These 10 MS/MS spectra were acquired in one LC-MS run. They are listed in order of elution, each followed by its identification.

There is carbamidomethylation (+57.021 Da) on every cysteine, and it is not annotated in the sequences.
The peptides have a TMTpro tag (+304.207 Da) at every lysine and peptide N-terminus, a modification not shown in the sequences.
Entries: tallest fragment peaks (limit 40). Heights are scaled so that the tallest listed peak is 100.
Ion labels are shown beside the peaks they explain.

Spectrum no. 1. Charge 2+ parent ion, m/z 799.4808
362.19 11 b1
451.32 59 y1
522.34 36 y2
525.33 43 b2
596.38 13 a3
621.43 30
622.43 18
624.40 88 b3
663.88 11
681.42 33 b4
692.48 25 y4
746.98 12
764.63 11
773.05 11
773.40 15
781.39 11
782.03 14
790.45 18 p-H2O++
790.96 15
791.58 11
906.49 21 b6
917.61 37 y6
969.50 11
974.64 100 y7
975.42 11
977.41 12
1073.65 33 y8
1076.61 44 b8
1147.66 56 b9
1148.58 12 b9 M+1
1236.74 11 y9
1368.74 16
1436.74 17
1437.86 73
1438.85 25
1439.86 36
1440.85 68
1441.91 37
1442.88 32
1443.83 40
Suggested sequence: GYVGPQGLAK - 99%
Monoisotopic mass: 1596.9485 Da; Precursor mass error: -0.9 ppm; Matched intensity: 55%

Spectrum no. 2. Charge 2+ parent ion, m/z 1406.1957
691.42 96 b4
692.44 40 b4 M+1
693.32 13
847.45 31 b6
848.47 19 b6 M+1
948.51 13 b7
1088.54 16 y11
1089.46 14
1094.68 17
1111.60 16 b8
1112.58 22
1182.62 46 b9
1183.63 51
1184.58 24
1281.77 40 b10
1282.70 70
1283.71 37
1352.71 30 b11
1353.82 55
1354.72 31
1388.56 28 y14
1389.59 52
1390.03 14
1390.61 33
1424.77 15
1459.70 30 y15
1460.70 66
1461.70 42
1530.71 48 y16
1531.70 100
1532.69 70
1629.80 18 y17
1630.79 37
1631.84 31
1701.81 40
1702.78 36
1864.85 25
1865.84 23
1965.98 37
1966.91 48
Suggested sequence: SIADGVTYAVAAGNENTNAGNSSPAR - 90%
Monoisotopic mass: 2810.3756 Da; Precursor mass error: +0.5 ppm; Matched intensity: 32%

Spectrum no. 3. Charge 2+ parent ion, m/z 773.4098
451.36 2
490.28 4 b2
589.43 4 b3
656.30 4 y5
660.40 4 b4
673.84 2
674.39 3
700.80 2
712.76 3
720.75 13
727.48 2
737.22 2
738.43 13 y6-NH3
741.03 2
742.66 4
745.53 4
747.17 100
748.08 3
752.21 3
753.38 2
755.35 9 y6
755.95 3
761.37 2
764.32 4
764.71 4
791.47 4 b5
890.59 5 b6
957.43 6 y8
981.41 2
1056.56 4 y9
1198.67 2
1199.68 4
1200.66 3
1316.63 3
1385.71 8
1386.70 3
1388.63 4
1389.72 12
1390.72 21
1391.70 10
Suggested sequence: GQVAMVGFNYR - 99%
Monoisotopic mass: 1544.8094 Da; Precursor mass error: -2.8 ppm; Matched intensity: 19%

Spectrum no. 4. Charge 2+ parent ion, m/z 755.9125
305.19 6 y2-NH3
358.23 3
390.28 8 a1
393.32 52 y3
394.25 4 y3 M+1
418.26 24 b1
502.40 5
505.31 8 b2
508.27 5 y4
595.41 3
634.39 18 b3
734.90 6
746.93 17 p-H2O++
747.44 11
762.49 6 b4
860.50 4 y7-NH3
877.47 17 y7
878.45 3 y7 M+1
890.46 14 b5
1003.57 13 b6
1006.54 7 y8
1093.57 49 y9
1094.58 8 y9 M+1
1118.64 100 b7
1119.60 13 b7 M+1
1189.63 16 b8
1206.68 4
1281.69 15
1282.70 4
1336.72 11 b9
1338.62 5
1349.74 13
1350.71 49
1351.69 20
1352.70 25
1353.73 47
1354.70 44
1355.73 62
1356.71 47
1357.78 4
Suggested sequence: LSEQQLDAFR - 99%
Monoisotopic mass: 1509.8112 Da; Precursor mass error: -0.5 ppm; Matched intensity: 52%

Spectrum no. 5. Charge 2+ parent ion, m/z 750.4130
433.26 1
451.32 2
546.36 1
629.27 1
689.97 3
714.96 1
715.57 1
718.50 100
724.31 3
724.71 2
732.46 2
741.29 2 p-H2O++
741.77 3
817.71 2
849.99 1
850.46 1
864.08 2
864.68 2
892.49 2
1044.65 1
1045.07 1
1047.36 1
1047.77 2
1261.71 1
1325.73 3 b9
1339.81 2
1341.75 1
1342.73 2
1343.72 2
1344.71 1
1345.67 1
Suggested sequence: QLLM(+15.99)ISGFDR - 90%
Monoisotopic mass: 1498.8138 Da; Precursor mass error: -1.6 ppm; Matched intensity: 4%

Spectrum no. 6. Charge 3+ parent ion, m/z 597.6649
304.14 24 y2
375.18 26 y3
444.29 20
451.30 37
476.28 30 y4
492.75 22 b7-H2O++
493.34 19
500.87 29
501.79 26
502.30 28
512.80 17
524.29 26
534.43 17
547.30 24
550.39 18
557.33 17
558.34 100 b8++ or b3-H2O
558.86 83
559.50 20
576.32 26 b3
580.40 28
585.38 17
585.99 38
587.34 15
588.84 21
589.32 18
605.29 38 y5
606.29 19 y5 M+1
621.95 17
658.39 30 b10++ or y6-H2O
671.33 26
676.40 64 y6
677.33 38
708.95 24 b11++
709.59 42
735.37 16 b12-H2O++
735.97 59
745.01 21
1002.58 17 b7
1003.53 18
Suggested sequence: LASPLTDLAETAER - 99%
Monoisotopic mass: 1789.9746 Da; Precursor mass error: -1.0 ppm; Matched intensity: 37%

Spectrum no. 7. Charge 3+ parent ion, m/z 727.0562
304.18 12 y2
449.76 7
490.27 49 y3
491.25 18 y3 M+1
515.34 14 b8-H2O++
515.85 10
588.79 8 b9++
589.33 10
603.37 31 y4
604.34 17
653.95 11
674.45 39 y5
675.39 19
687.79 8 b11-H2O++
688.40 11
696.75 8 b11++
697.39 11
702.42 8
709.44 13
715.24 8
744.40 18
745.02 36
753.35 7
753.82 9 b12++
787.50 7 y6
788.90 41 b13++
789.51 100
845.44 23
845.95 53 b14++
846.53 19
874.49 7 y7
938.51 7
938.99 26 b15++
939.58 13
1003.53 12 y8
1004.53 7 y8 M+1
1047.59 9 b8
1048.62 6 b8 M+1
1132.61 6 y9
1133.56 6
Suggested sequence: LEAGGTTLEESLALWER - 99%
Monoisotopic mass: 2178.1493 Da; Precursor mass error: -1.2 ppm; Matched intensity: 51%

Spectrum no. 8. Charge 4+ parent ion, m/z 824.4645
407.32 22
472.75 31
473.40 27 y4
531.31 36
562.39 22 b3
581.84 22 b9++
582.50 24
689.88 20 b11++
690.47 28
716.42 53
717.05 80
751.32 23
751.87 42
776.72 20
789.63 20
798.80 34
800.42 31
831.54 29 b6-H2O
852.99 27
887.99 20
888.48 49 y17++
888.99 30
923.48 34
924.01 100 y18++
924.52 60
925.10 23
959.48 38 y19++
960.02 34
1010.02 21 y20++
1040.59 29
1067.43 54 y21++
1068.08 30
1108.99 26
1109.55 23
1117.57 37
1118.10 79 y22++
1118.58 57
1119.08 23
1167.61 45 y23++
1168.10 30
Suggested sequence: SGLVTSLVTDTAAADQLLVAGSPPRPALNR - 90%
Monoisotopic mass: 3293.8268 Da; Precursor mass error: +0.6 ppm; Matched intensity: 35%

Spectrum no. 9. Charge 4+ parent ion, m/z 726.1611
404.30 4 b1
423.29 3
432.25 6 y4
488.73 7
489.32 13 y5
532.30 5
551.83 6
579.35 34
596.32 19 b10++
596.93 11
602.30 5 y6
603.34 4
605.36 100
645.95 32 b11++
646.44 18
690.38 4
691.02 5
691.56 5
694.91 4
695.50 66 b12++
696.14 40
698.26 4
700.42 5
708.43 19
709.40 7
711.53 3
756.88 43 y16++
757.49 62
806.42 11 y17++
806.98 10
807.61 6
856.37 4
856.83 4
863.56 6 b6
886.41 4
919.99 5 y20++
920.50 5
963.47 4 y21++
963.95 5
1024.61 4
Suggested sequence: VTGSTILSGAVVGPGAVITDSLIGEGAR - 90%
Monoisotopic mass: 2900.6143 Da; Precursor mass error: +0.3 ppm; Matched intensity: 36%

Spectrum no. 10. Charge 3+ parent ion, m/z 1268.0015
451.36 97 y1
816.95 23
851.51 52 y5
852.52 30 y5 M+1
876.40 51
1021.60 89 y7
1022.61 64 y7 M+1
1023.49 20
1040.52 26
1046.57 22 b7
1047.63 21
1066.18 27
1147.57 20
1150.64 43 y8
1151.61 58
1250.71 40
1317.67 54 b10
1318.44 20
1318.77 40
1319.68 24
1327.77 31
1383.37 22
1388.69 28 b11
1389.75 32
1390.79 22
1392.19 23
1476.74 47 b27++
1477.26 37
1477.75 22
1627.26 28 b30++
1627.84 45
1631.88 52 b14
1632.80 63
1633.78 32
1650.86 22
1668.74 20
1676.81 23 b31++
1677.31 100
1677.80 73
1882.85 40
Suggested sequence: VDGEVLEDGVASGVSYTIGSGELLEGIDDAVK - 90%
Monoisotopic mass: 3800.9705 Da; Precursor mass error: +3.2 ppm; Matched intensity: 40%

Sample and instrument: Taxonomy: Streptomyces formicae. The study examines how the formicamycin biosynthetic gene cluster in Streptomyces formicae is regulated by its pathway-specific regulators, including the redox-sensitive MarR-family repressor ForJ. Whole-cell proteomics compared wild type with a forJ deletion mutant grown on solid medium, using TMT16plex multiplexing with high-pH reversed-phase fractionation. Conditions of this sample: material: whole-cell biomass; medium: SFM agar; time: 5 days growth. The enzyme used for digestion was trypsin. The peptide ions were fragmented by CID; the mass spectrometer was Orbitrap Eclipse. Fragment masses are of low resolution, good to about 0.5 m/z.